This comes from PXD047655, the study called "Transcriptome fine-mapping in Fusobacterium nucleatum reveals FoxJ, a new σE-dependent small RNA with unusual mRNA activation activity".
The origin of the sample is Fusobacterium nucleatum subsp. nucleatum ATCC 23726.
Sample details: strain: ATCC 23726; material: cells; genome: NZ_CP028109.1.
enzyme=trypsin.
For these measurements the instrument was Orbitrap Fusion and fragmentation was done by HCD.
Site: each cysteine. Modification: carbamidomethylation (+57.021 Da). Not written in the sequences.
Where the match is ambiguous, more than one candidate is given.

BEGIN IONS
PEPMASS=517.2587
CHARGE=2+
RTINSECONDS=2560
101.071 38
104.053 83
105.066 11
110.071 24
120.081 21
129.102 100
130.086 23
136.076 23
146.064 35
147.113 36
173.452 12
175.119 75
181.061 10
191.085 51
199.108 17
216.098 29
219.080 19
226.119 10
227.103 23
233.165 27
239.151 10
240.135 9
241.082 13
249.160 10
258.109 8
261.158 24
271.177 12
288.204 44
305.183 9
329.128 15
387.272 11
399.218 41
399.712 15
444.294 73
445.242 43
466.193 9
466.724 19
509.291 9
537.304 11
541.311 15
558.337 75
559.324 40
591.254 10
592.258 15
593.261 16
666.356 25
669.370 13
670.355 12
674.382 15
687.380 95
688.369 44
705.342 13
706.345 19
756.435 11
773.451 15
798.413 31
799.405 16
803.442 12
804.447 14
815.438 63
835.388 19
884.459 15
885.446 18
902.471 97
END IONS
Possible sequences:
1. MSQENGVLR [very strong]
Modified residues: none; Calculated monoisotopic mass: 1032.5022 Da; Taxon: Fusobacterium nucleatum
Fragment assignments: 101.07 = imm Q | 104.05 = imm M | 175.12 = y1 | 191.09 = a2 | 216.10 = internal-SQ | 219.08 = b2 | 258.11 = internal-QE | 271.18 = y2-NH3 | 288.20 = y2 | 329.13 = b3-H2O | 387.27 = y3 | 399.22 = y7-H2O²⁺ | 399.71 = y7-NH3²⁺ | 444.29 = y4 | 541.31 = y5-NH3 | 558.34 = y5 | 669.37 = y6-H2O | 670.36 = y6-NH3 | 687.38 = y6 | 798.41 = y7-NH3 | 815.44 = y7 | 884.46 = y8-H2O | 885.45 = y8-NH3 | 902.47 = y8